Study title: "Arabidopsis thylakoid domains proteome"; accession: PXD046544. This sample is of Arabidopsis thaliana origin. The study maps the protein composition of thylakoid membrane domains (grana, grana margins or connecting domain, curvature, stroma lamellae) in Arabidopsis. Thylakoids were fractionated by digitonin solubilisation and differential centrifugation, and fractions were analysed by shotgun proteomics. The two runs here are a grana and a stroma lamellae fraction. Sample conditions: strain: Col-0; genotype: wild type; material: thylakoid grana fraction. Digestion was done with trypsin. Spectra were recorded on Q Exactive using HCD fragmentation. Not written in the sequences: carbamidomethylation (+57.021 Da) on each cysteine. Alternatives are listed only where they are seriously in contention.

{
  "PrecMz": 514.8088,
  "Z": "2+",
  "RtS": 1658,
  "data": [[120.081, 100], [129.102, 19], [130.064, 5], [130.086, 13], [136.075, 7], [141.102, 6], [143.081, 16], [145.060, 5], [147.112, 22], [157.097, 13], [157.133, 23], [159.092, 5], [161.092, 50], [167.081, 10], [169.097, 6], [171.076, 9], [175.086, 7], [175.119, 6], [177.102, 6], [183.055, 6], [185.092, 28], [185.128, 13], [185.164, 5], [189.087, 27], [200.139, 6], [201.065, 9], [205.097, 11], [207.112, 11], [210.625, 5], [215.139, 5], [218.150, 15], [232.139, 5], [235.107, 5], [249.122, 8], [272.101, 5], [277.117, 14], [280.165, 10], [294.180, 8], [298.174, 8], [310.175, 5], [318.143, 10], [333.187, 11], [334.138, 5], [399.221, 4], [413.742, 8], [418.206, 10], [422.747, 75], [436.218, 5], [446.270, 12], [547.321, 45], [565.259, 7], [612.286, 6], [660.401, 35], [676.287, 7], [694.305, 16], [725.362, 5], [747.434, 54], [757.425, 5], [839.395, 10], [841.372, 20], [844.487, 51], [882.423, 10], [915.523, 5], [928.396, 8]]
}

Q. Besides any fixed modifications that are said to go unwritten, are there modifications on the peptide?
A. The answer is no.

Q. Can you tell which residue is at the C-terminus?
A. Arginine (R).

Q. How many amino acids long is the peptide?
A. It contains 10 residues.

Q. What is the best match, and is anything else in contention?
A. IAPSLTLTGR, probability 99%

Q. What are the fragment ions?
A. y8++ 422.747; y7 747.434; y8 844.487; y5 547.321; y6 660.401; a2 157.133; b2 185.128; y4 446.270; y3 333.187; int PSL-H2O 280.165; y8-H2O++ 413.742; int PSL 298.174; y1 175.119; y2 232.139; y9 915.523; int PSLT 399.221